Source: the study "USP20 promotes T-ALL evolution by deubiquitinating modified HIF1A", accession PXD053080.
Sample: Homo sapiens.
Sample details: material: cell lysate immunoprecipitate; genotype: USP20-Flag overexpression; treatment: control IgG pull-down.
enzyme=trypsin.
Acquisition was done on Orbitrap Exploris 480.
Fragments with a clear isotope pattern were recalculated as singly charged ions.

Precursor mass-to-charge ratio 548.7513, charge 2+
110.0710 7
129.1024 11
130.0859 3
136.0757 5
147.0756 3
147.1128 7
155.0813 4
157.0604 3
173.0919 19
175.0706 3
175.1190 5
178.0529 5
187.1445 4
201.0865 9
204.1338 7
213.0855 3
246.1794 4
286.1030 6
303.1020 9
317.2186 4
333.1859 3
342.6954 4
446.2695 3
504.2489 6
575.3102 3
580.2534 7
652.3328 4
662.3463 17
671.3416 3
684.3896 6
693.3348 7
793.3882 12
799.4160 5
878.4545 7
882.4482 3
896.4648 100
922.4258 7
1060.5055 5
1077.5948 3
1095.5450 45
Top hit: SSEMSELSAR
How sure: very strong, 99%
Other contenders: -
Error: +1.3 ppm; Matched intensity: 18%; Cleavages seen: 7 of 9; Protein match: Calmodulin-regulated spectrin-associated protein 3 (CAMSAP3, Q9P1Y5); Taxon: Homo sapiens; Order not shown by the fragments: S8-A9
Peak labels: a2 147.0756, b2-H2O 157.0604, b2 175.0706, y1 175.1190, b3-H2O 286.1030, y3 333.1859, y4 446.2695, y5 575.3102, y6 662.3463, y7 793.3882, y8 922.4258